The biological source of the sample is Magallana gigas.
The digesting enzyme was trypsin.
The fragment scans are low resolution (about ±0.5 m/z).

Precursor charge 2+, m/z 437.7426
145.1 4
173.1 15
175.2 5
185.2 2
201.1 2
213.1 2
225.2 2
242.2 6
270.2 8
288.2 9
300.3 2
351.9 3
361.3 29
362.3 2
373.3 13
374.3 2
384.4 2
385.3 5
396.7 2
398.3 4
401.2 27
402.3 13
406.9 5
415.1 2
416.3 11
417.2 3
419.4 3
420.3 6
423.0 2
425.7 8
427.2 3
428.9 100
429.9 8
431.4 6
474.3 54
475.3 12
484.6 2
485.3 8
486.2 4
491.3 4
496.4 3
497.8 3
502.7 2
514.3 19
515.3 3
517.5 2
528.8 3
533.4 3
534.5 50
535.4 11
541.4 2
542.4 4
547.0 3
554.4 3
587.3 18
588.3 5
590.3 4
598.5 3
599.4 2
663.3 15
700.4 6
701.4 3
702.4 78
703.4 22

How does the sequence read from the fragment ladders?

The 2+ precursor ion, m/z 437.7426, has neutral mass 873.471 Da.

Take water plus a proton (19.018) as the start and read the y series from the C-terminus:
y1 175.2: +156.2 = R
y2 361.3: +186.1 = W
y3 474.3: +113.0 = L/I
y4 587.3: +113.0 = L/I
y5 702.4: +115.1 = D
The gap from the last y ion to the whole peptide (MH+) is 172.1, which corresponds to a gap that may be A + T, or D + G (this step gives no order)

b series (read from the N-terminus; start 1.007, a proton):
b2 173.1: +172.1 = a gap that may be A + T, or D + G (this step gives no order)
b3 288.2: +115.1 = D
b4 401.2: +113.0 = L/I
b5 514.3: +113.1 = L/I
b6 700.4: +186.1 = W
Final b -> MH+ less water: 156.1 = R

Partial sequence: (172.1 Da)DLLWR. I and L are not distinguished.

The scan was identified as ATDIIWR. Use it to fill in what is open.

172.1: AT, 172.085 by calculation
Whole peptide: calculated 873.471 Da, measured 873.471.

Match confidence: 0.99
Identified fragments:
m/z 145.1: a(2)
m/z 173.1: b(2)
m/z 175.2: y(1)
m/z 270.2: b(3)-H2O
m/z 288.2: b(3)
m/z 361.3: y(2)
m/z 362.3: y(2) M+1
m/z 373.3: a(4)
m/z 401.2: b(4)
m/z 428.9: parent-H2O^2
m/z 474.3: y(3)
m/z 475.3: y(3) M+1
m/z 514.3: b(5)
m/z 515.3: b(5) M+1
m/z 587.3: y(4)
m/z 588.3: y(4) M+1
m/z 700.4: b(6)
m/z 701.4: b(6) M+1
m/z 702.4: y(5)
m/z 703.4: y(5) M+1